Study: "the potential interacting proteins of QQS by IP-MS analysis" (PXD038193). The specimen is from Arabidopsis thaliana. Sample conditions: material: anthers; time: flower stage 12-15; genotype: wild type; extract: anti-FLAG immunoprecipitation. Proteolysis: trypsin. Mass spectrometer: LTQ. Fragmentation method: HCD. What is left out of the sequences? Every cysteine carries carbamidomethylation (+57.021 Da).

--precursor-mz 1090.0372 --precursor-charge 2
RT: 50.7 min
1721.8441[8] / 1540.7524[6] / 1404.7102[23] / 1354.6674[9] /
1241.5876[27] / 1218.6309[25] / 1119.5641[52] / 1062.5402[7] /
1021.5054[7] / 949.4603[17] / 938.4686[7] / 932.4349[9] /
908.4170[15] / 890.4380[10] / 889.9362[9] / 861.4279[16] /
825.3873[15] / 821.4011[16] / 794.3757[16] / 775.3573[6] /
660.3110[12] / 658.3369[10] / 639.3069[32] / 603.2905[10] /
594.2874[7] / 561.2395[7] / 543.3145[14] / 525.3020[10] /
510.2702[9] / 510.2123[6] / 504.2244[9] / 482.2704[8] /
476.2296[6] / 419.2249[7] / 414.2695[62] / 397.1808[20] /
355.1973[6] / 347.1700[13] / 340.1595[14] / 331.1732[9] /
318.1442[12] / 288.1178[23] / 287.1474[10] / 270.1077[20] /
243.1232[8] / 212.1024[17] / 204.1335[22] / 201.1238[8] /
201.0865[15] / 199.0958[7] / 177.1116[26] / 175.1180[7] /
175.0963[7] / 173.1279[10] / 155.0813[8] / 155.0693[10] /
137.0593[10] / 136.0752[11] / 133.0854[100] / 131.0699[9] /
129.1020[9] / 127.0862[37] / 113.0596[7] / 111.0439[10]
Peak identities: y2 (204.1335), y4 (414.2695), y5 (543.3145), y6 (658.3369), y7 (821.4011), y8 (949.4603), y9 (1062.5402), y10 (1119.5641), y11 (1218.6309), y12 (1404.7102), y15 (1721.8441), y15^2 (861.4279), y16^2 (889.9362), b2 (201.0865), b3 (288.1178), b8 (775.3573), y1-H2O (129.1020), y5-H2O (525.3020), y8-NH3 (932.4349), b3-H2O (270.1077), b7-H2O (594.2874), internal-GPG (212.1024), internal-PGY (318.1442), internal-SLGP (355.1973), internal-PGYW (504.2244), internal-PGYWV (603.2905), internal-PGYWVG (660.3110), imm(Y) (136.0752), y16^2 M+1 (890.4380)
Proposed peptide: AESLGPGYWVGIQYDEPLGK (prob. 0.99)
Modifications: none
Calculated monoisotopic mass: 2178.0633 Da
Bond coverage: 14 of 19
Residues whose order the peaks leave open: A1-E2, P6-Y8, P17-L18, G19-K20